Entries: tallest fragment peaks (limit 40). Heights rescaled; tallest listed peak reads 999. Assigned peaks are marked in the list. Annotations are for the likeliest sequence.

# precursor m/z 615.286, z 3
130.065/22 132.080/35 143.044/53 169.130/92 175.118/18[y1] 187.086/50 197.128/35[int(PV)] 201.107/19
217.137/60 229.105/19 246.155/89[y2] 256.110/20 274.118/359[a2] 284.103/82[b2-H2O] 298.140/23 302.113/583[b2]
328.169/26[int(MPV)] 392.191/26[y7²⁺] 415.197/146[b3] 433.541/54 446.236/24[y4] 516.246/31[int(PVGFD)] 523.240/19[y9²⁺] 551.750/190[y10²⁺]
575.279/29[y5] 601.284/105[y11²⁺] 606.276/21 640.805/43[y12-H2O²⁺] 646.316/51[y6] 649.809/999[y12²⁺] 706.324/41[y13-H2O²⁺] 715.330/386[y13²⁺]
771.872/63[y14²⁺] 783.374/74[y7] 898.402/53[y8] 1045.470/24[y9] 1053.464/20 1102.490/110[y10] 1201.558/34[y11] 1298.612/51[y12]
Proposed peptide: DWIMPVGFDHAEAEAR - very high, 99%
Molecular formula: C82H118N22O25S; Monoisotopic mass: 1842.8359 Da; Explained intensity: 88%; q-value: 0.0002; Protein match: Reticulocalbin-3 (HPBE_LOCUS7240, A0A183FJM4); Protein's organism: Heligmosomoides polygyrus; Precursor neutral mass: 1842.836 Da

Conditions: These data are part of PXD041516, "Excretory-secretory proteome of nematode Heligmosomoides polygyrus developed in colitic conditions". The sample is from Heligmosomoides polygyrus bakeri. Sample conditions: material: excretory-secretory products; time: L4 stage (6 days post infection). Protein digestion was performed with trypsin. The instrument used was LTQ Orbitrap Elite.